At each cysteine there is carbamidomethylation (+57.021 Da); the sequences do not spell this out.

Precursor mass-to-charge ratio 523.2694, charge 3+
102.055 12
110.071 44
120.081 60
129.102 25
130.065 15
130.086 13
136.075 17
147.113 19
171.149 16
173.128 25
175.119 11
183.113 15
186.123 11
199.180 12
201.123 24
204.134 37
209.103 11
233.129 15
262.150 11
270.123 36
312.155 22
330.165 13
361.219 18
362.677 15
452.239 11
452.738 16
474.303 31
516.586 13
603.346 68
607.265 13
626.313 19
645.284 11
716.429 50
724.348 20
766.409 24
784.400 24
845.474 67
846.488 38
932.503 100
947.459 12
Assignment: unassigned
Observed mass: 1566.786 Da

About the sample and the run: The proteins had been digested by trypsin. The fragments were produced by HCD.